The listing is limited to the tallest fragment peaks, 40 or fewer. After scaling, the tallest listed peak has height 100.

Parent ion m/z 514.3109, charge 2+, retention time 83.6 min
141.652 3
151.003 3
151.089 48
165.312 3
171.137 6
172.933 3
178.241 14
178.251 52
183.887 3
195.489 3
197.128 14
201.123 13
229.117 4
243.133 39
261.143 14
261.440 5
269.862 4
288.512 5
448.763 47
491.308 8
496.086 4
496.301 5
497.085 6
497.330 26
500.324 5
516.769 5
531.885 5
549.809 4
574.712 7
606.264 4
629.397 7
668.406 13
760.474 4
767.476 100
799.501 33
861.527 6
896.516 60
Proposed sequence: DLGLRIVEI
Conf.: 0.99
Modified residues: none
Calculated monoisotopic mass: 1026.6073 Da
Bonds covered: 5 of 8
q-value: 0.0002
Source protein: Putative hydrolase DDAH2 (DDAH2, O95865)
Protein positions: 109-117
Precursor neutral mass: 1026.607 Da
Residues whose order the peaks leave open: D1-L2, G3-L4, R5-I6
Fragment matches: [(261.143, "y2"), (629.397, "y5"), (799.501, "y7"), (229.117, "b2"), (668.406, "b6"), (767.476, "b7"), (896.516, "b8"), (448.763, "b8++"), (243.133, "y2-H2O"), (201.123, "a2")]

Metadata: Sample source (organism): Homo sapiens. Sample details: material: CD34-enriched hematopoietic progenitor cells from mobilized blood; clinical group: benign (no hematological malignancy); extract: HLA class I peptides (W6/32 immunoaffinity); method: nano-LC-MS/MS, Orbitrap Fusion Lumos, CID, positive. Proteolytic digestion was not part of the sample preparation. Fragmentation: CID.